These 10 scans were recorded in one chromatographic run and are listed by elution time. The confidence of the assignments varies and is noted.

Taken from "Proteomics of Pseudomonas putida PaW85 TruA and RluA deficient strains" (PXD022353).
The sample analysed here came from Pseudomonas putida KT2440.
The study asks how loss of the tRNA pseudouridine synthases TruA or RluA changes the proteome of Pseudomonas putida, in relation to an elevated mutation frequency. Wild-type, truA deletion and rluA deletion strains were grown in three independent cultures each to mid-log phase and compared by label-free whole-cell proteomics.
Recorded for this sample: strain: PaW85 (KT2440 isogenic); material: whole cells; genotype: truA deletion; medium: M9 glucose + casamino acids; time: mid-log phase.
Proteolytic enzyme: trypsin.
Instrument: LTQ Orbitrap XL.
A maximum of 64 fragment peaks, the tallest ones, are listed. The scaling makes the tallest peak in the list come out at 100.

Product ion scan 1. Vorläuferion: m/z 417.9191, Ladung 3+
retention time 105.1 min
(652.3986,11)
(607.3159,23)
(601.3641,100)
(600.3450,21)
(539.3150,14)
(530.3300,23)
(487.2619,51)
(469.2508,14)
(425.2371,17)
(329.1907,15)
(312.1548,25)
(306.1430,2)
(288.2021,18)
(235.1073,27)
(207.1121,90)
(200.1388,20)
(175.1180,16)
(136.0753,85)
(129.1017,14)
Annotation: 175.1180 y1 | 207.1121 y4-NH3++ | 312.1548 int VPD | 329.1907 y3 | 425.2371 int PDVL | 469.2508 y5-H2O | 487.2619 y5 | 539.3150 b5 | 600.3450 y6 | 652.3986 b6
Hits: {"KVPDVLIGTPGR": "90%"}
Modifications: none | Share of listed intensity explained: 47% | Bonds covered: 5 of 11 | Protein match: ATP-dependent DEAD-box RNA helicase require for 50S ribosomal subunit biogenesis (srmB, Q88ED3)

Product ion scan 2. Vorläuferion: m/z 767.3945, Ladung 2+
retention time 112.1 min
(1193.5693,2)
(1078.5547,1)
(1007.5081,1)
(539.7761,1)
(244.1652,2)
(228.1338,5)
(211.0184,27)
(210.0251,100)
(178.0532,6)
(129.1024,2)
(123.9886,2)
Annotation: 129.1024 y1-H2O | 228.1338 b2 | 244.1652 y2 | 539.7761 y9++ | 1007.5081 y8 | 1078.5547 y9 | 1193.5693 y10
Hits: {"INIDANAMYRQPK": "90%"}
Modifications: none | Share of listed intensity explained: 10% | Bonds covered: 5 of 12 | Protein match: Succinate--CoA ligase [ADP-forming] subunit beta (sucC, Q88FB2)

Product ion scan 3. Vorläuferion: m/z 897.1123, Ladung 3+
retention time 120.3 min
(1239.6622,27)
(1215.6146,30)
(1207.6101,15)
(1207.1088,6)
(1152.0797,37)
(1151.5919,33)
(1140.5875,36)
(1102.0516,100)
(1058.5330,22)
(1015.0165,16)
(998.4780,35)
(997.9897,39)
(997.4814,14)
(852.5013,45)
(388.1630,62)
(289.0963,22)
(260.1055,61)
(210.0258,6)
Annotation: 260.1055 b2 | 289.0963 int C(cam)Q | 388.1630 b3 | 852.5013 y8 | 1015.0165 y19++ | 1058.5330 y20++ | 1102.0516 y21++ | 1140.5875 y11 | 1151.5919 y22++ | 1207.1088 y23-NH3++ | 1207.6101 y23-NH3++ M+1 | 1215.6146 y23++ | 1239.6622 y12
Hits: {"VC(cam)QVSSGQETFQVVC(cam)GAPNARPGIK": "90%"}
Modifications: carbamidomethylation on C2 and carbamidomethylation on C15 | Share of listed intensity explained: 78% | Bonds covered: 8 of 24 | Protein match: Phenylalanine--tRNA ligase beta subunit (pheT, Q88K22)

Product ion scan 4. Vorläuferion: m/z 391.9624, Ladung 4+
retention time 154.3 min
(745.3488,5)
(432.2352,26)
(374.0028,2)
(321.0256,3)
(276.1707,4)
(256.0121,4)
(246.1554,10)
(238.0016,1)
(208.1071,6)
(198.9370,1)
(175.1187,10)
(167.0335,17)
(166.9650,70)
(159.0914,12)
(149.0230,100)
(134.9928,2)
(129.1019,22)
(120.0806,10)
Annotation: 120.0806 imm(F) | 159.0914 imm(W) | 175.1187 y1 | 208.1071 y3-NH3++ | 246.1554 y2 | 276.1707 b2 | 432.2352 y3
Hits: {"KFPADKFDALWAR": "90%"}
Modifications: none | Share of listed intensity explained: 25% | Bonds covered: 4 of 12 | Protein match: Phosphoenolpyruvate carboxykinase (ATP) (pckA, A5VX32)

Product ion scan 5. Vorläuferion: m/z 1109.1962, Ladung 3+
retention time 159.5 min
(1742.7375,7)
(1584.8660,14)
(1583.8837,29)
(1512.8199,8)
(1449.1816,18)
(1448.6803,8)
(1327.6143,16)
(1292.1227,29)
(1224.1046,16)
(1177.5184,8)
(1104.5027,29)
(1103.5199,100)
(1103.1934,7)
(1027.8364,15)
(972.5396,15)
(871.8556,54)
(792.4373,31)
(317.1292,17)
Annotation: 317.1292 b3 | 792.4373 y14++ | 871.8556 b15++ | 972.5396 y8 | 1103.1934 precursor-H2O+++ | 1103.5199 precursor-NH3+++ | 1177.5184 b21++ | 1292.1227 y22++ | 1327.6143 y23++ | 1448.6803 y25++ | 1449.1816 y25++ M+1 | 1512.8199 y13 | 1583.8837 y14 | 1742.7375 b15
Hits: {"MNALNQAHC(cam)EAC(cam)RADAPKVTDEELAELIR": "90%"}
Modifications: carbamidomethylation on C9 and carbamidomethylation on C12 | Share of listed intensity explained: 82% | Bonds covered: 7 of 28 | Protein match: Pterin-4-alpha-carbinolamine dehydratase (phhB, Q88EH2)

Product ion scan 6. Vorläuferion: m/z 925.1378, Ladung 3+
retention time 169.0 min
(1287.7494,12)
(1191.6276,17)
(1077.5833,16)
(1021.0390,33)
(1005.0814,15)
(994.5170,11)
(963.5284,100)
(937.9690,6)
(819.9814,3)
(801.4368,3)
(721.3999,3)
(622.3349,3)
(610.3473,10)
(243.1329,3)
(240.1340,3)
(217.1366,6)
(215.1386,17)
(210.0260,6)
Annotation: 215.1386 int EL-CO | 217.1366 a2 | 243.1329 int EL | 622.3349 y6 | 721.3999 y7 | 801.4368 y15++ | 963.5284 y18++ | 1021.0390 y19++ | 1077.5833 y20++ | 1191.6276 y22++ | 1287.7494 y12
Hits: {"MLM(ox)NNLDPQVAENPKELVVYGGIGR": "55%", "M(ox)LMNNLDPQVAENPKELVVYGGIGR": "35%"}
Positional isomers that this scan does not fully resolve.
Protein match: Urocanate hydratase (hutU, Q88CZ6)

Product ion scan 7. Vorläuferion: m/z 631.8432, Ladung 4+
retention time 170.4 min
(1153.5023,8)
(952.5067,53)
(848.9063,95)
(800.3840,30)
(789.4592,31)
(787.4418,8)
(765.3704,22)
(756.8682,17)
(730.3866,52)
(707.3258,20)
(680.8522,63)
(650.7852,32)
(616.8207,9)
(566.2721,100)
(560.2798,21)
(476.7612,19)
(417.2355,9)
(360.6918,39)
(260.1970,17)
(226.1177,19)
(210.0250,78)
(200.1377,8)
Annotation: 260.1970 y2 | 476.7612 y8++ | 560.2798 b10++ | 616.8207 b11++ | 680.8522 b12++ | 730.3866 b13++ | 789.4592 y14++ | 952.5067 y8
Hits: {"ERRGDYLGATIQVIPHITDEIK": "90%"}
Modifications: none | Share of listed intensity explained: 35% | Bonds covered: 7 of 21 | Protein match: CTP synthase (pyrG, Q88MG1)

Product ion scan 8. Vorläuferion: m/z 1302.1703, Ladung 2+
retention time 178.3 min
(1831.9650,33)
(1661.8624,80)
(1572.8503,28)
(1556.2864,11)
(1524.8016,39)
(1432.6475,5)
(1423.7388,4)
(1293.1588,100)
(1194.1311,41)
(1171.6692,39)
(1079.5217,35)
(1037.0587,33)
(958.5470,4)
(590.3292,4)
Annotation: 590.3292 y5 | 1037.0587 y20++ | 1079.5217 b10 | 1171.6692 y11 | 1194.1311 y22++ | 1293.1588 precursor-H2O++ | 1423.7388 y13 | 1432.6475 b13 | 1524.8016 y14 | 1661.8624 y15 | 1831.9650 y17
Hits: {"SEWQGALGIHTHDNLGLALSNTLR": "90%"}
Modifications: none | Share of listed intensity explained: 91% | Bonds covered: 8 of 23 | Protein match: Aldolase/synthase (PP_1791, Q88LY5)

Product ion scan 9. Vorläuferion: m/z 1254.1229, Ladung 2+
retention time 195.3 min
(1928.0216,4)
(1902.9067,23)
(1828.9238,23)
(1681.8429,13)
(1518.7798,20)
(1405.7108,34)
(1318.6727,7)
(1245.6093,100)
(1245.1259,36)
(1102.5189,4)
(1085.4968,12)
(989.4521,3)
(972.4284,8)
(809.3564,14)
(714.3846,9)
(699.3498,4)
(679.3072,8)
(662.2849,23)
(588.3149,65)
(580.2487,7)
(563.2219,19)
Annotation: 563.2219 b6-NH3 | 580.2487 b6 | 588.3149 y5 | 662.2849 b7-NH3 | 679.3072 b7 | 699.3498 y6-NH3 | 809.3564 b8-NH3 | 972.4284 b9-NH3 | 989.4521 b9 | 1085.4968 b10-NH3 | 1102.5189 b10 | 1245.1259 precursor-H2O++ | 1245.6093 precursor-NH3++ | 1318.6727 y12 | 1405.7108 y13 | 1518.7798 y14 | 1681.8429 y15 | 1828.9238 y16 | 1902.9067 b18-NH3 | 1928.0216 y17
Hits: {"QGGAHEVFYISGGFLEVQPNMVK": "90%"}
Modifications: none | Share of listed intensity explained: 98% | Bonds covered: 7 of 22 | Protein match: ATP synthase epsilon chain (atpC, Q88BX5)

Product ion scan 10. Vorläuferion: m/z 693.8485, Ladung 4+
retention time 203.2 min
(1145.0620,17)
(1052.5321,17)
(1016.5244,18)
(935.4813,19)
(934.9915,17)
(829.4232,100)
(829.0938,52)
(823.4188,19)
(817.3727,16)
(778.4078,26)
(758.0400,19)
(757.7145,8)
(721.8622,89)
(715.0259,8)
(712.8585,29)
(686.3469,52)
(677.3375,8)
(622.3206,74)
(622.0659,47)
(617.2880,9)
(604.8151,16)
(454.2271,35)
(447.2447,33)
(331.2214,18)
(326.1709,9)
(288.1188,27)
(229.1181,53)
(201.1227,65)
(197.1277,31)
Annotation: 197.1277 int PV | 201.1227 int VT | 229.1181 int VE | 288.1188 b3 | 326.1709 int EPV | 331.2214 y2 | 447.2447 y7++ | 454.2271 int PVEQ | 604.8151 y10++ | 622.0659 y21++++ | 622.3206 y5-H2O | 677.3375 y11-H2O++ | 686.3469 y11++ | 712.8585 y12-H2O++ | 721.8622 y12++ | 778.4078 y13++ | 829.0938 y21+++ | 829.4232 y21+++ M+1 | 934.9915 y16++ | 1016.5244 y17++ | 1145.0620 y19++
Hits: {"TGEPVEQYAELIAYVTDRPGHDRR": "90%"}
Modifications: none | Share of listed intensity explained: 88% | Bonds covered: 10 of 23 | Protein match: dTDP-glucose 4,6-dehydratase (rffG, Q88LZ1)